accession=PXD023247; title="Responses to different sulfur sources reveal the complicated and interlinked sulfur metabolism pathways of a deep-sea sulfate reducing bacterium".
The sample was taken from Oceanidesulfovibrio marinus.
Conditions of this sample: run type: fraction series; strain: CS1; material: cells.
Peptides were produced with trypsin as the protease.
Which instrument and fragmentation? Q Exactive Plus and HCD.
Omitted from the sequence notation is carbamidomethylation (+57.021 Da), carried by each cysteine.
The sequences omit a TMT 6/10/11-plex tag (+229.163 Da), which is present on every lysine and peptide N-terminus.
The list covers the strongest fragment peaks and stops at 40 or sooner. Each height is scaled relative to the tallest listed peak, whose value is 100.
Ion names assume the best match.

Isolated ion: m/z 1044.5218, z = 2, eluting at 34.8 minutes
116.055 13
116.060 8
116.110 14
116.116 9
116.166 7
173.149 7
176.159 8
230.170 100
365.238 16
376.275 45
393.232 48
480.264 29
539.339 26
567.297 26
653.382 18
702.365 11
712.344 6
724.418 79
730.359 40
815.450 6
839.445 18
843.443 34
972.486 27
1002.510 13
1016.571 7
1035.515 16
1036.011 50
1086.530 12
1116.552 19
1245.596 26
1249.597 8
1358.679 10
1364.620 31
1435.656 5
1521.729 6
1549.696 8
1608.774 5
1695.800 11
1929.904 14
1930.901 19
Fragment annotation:
| m/z | ion |
|---|---|
| 376.275 | y_1 |
| 539.339 | y_2 |
| 653.382 | y_3 |
| 724.418 | y_4 |
| 839.445 | y_5 |
| 1002.510 | y_6 |
| 1116.552 | y_7 |
| 1245.596 | y_8 |
| 1358.679 | y_9 |
| 1521.729 | y_10 |
| 1608.774 | y_11 |
| 1695.800 | y_12 |
| 393.232 | b_1 |
| 480.264 | b_2 |
| 567.297 | b_3 |
| 730.359 | b_4 |
| 843.443 | b_5 |
| 972.486 | b_6 |
| 1086.530 | b_7 |
| 1249.597 | b_8 |
| 1364.620 | b_9 |
| 1435.656 | b_10 |
| 1549.696 | b_11 |
| 712.344 | b_4-H2O |
| 365.238 | a_1 |
| 702.365 | a_4 |
| 815.450 | a_5 |
| 1035.515 | p-H2O²⁺ |
| 1036.011 | p-NH3²⁺ |
| 230.170 | cleaved tag |
Putative IDs: {"YSSYIENYDANYK": 0.99}
Modified residues: only the fixed ones; Theoretical neutral mass: 2087.0253 Da; Precursor error: +1.8 ppm; Backbone bonds with an ion: 12 of 12; Measured neutral mass: 2087.029 Da; Order taken from the database: none